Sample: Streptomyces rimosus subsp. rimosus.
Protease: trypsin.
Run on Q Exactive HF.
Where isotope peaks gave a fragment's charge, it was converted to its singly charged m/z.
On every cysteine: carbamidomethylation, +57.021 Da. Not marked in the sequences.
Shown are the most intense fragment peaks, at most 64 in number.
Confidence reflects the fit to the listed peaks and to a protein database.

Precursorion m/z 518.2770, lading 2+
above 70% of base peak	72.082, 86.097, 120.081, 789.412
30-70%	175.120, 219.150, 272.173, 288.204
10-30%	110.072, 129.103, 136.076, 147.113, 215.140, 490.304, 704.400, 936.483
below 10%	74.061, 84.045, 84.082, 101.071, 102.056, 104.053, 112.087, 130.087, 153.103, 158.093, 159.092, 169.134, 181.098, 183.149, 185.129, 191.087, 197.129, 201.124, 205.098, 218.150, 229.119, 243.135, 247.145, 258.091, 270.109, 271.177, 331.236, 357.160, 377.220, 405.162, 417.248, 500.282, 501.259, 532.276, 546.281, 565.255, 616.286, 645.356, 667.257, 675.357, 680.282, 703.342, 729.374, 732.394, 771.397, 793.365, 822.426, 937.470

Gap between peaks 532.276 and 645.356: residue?
They sit 113.080 apart, and that matches leucine or isoleucine (L/I) (residue mass 113.084).

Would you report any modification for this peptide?
Negative.

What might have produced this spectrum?
VFGSLDELR 99%

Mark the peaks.
120.081: immonium F; 789.412: y7; 86.097: immonium L/I; 72.082: immonium V; 219.150: a2; 175.120: y1; 288.204: y2; 936.483: y8; 215.140: internal EL-CO; 532.276: y4; 247.145: b2; 732.394: y6; 417.248: y3; 201.124: internal SL; 102.056: immonium E; 645.356: y5; 158.093: y1-NH3; 771.397: y7-H2O; 84.045: immonium E-H2O; 112.087: immonium R-NH3; 205.098: internal FG; 229.119: internal LD; 243.135: internal EL; 271.177: y2-NH3

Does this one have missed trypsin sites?
Missed sites: 0.

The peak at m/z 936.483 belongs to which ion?
At m/z 936.483 the ion is y8, which denotes the last 8 residues (FGSLDELR), charge 1+.